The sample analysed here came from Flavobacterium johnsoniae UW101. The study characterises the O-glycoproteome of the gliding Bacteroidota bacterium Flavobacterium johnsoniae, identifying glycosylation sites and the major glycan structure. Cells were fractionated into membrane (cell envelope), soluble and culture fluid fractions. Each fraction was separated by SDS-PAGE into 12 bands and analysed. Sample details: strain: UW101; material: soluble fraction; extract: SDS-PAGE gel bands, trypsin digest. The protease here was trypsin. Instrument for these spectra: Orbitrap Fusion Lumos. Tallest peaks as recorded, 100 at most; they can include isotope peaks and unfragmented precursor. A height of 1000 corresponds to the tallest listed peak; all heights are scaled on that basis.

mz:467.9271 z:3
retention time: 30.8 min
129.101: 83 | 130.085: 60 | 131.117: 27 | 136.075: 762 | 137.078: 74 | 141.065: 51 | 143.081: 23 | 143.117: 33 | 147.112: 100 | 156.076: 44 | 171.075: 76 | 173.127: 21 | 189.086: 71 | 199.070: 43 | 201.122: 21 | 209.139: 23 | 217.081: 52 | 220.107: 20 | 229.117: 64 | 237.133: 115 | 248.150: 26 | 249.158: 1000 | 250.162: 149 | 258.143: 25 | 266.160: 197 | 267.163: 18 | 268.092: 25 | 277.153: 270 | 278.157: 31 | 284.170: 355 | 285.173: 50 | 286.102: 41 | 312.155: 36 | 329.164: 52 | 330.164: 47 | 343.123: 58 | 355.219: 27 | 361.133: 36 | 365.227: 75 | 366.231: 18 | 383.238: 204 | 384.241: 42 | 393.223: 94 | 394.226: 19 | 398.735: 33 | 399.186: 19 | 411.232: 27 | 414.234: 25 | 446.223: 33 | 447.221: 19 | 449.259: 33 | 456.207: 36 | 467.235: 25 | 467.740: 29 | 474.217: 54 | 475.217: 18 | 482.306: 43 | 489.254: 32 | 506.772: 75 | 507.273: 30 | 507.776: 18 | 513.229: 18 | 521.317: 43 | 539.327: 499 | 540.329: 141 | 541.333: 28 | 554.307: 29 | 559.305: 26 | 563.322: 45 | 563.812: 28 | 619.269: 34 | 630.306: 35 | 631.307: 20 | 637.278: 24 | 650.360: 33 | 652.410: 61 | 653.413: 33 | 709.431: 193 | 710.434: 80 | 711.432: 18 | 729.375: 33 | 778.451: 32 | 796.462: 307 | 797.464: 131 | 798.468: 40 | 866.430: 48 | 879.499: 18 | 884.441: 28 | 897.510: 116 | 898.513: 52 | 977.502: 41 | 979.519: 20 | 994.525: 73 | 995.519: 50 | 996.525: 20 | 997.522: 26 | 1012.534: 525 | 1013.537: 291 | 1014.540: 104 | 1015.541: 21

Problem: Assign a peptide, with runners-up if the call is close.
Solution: IYIN[+0.9840]TSGIGVVHK
Posterior probability: 99%

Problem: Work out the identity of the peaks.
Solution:
m/z 249.158: a2
m/z 136.075: immonium Y
m/z 1012.534: y10
m/z 539.327: y5
m/z 284.170: y2
m/z 796.462: y8
m/z 1013.537: y10 isotope
m/z 277.153: b2
m/z 383.238: y3
m/z 266.160: y2-H2O
m/z 709.431: y7
m/z 250.162: a2 isotope
m/z 540.329: y5 isotope
m/z 797.464: y8 isotope
m/z 897.510: y9
m/z 237.133: int VH
m/z 1014.540: y10 2nd isotope
m/z 147.112: y1
m/z 393.223: int GVVH
m/z 129.101: y1-H2O
m/z 710.434: y7 isotope
m/z 171.075: int TS-H2O
m/z 365.227: y3-H2O
m/z 506.772: y10^2
m/z 137.078: immonium Y isotope
m/z 994.525: y10-H2O
m/z 189.086: int TS
m/z 229.117: int IN[+0.9840]
m/z 652.410: y6
m/z 130.085: y1-NH3
m/z 898.513: y9 isotope
m/z 217.081: int N[+0.9840]T
m/z 285.173: y2 isotope
m/z 330.164: int IN[+0.9840]T
m/z 199.070: int N[+0.9840]T-H2O
m/z 482.306: y4
m/z 384.241: y3 isotope
m/z 798.468: y8 2nd isotope
m/z 361.133: int N[+0.9840]TSG
m/z 312.155: int IN[+0.9840]T-H2O
m/z 449.259: y9^2
m/z 398.735: y8^2
m/z 653.413: y6 isotope
m/z 778.451: y8-H2O
m/z 278.157: b2 isotope
m/z 507.273: y10^2 isotope
m/z 554.307: y11-H2O^2
m/z 541.333: y5 2nd isotope
m/z 355.219: y7^2
m/z 258.143: int SGI
m/z 209.139: int VH-CO
m/z 1015.541: y10 3rd isotope
m/z 201.122: int IN[+0.9840]-CO
m/z 394.226: int GVVH isotope
m/z 507.776: y10^2 2nd isotope
m/z 711.432: y7 2nd isotope
m/z 366.231: y3-H2O isotope
m/z 267.163: y2-H2O isotope
m/z 879.499: y9-H2O